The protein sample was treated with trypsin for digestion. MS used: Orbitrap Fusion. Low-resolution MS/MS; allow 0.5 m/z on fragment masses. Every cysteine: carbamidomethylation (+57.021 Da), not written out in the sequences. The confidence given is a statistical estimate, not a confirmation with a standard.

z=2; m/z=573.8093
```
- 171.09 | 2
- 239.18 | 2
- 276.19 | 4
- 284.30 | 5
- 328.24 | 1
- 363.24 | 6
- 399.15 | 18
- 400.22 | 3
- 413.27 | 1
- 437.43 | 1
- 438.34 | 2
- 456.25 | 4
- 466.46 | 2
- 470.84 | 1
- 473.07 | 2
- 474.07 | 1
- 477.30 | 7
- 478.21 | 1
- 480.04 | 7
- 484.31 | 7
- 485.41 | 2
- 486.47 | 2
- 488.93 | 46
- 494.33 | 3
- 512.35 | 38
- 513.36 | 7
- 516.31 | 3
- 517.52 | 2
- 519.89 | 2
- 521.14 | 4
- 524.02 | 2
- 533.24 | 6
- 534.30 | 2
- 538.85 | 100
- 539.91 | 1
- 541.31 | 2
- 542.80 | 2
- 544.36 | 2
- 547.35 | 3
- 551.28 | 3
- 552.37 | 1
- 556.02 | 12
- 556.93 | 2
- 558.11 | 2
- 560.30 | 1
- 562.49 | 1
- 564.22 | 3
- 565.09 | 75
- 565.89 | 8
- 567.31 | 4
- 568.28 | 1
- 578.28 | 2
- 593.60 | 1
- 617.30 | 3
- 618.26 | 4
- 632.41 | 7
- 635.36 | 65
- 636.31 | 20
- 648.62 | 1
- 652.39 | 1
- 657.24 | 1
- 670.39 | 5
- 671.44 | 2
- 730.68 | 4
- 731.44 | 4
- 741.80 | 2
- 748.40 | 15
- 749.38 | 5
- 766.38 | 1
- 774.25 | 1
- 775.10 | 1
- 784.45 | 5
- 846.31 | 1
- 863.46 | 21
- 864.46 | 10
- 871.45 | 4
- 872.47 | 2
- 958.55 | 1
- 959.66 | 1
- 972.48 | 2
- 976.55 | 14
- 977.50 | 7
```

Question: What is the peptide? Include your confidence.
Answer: AVIDIGTNSTR, probability 99%

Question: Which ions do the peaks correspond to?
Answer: 565.09 -> precursor-H2O^2, 635.36 -> y6, 488.93 -> y9^2, 512.35 -> b5, 863.46 -> y8, 636.31 -> y6+i, 399.15 -> b4, 748.40 -> y7, 976.55 -> y9, 864.46 -> y8+i, 977.50 -> y9+i, 513.36 -> b5+i, 477.30 -> y4, 484.31 -> a5, 363.24 -> y3, 670.39 -> b7, 749.38 -> y7+i, 284.30 -> b3, 784.45 -> b8, 871.45 -> b9, 276.19 -> y2, 731.44 -> y7-NH3, 618.26 -> y6-NH3, 400.22 -> b4+i, 494.33 -> b5-H2O, 551.28 -> b6-H2O, 617.30 -> y6-H2O, 171.09 -> b2, 671.44 -> b7+i, 872.47 -> b9+i, 552.37 -> b6-H2O+i, 478.21 -> y4+i

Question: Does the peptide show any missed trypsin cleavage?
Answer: No.